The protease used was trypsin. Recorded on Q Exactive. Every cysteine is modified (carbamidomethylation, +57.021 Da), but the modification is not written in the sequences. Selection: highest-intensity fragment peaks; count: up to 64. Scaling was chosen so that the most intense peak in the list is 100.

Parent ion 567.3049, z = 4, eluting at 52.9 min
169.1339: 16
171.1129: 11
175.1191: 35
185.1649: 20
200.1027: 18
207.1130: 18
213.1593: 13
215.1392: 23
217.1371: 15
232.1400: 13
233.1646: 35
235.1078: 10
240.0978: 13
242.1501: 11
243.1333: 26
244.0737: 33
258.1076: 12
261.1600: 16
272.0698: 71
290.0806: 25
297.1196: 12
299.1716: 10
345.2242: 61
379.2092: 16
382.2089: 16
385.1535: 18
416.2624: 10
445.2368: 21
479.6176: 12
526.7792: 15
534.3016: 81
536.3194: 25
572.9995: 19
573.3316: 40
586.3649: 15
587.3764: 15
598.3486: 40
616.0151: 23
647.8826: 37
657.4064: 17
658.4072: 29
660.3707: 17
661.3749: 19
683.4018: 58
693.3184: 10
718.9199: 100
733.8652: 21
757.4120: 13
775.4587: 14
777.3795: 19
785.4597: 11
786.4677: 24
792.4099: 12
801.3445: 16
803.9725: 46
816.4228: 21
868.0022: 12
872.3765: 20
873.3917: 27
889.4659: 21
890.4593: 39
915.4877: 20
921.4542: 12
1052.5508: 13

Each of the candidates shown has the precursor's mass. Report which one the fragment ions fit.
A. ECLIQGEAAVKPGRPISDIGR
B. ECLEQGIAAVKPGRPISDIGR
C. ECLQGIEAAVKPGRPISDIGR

The answer is B. How many b and y ions match? 13 for A, 16 for B and 13 for C.

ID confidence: 99%
Annotated peaks: 171.1129 is internal GI; 175.1191 is y(1); 215.1392 is internal LE-CO; 232.1400 is y(2); 240.0978 is internal EQ-H2O; 242.1501 is internal GIA; 243.1333 is internal LE; 258.1076 is internal EQ; 272.0698 is b(2)-H2O; 290.0806 is b(2); 299.1716 is internal QGI; 345.2242 is y(3); 379.2092 is y(7)(2+); 385.1535 is b(3)-H2O; 479.6176 is y(14)(3+); 534.3016 is y(10)(2+); 536.3194 is y(16)(3+); 598.3486 is y(11)(2+); 647.8826 is y(12)(2+); 660.3707 is y(6); 683.4018 is y(13)(2+); 718.9199 is y(14)(2+); 775.4587 is y(15)(2+); 803.9725 is y(16)(2+); 868.0022 is y(17)(2+)